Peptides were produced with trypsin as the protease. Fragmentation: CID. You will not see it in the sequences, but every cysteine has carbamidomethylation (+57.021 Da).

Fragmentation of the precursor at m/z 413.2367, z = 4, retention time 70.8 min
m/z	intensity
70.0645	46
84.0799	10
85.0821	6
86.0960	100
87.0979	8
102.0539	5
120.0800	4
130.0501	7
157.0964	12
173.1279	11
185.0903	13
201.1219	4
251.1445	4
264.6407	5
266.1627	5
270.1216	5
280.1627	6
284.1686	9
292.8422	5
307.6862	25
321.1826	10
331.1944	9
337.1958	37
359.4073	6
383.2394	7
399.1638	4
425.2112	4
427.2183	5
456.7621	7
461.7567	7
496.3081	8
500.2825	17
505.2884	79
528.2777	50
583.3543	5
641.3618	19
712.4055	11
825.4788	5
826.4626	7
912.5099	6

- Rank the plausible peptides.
  #1 LREELPSLESLVHK [almost certain]

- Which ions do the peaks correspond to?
  immonium L/I	86.0960
y9^2	505.2884
b4	528.2777
immonium P	70.0645
y9^3	337.1958
b5	641.3618
a4	500.2825
int(PS)	185.0903
int(PS-28)	157.0964
int(SL-28)	173.1279
y6	712.4055
immonium K-17	84.0799
b5^2	321.1826
y2	284.1686
immonium L/I 13C	87.0979
y3	383.2394
y8^2	456.7621
y8	912.5099
int(ELPS)	427.2183
y7	825.4788
y5	583.3543
immonium E	102.0539
y2-18	266.1627
b4^2	264.6407
int(SL)	201.1219

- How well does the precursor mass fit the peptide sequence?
  The deviation from the calculated m/z of 413.2360 is +1.7 ppm.

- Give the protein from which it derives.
  Hemerythrin HHE cation binding region (HFX_5144, I3R9R8), residues 95 to 108 (shared; other genes: 3).

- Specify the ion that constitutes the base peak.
  At m/z 86.0960: immonium L/I, corresponding to the immonium ion of leucine or isoleucine.

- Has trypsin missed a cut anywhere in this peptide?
  The number of missed sites is 1: after R2.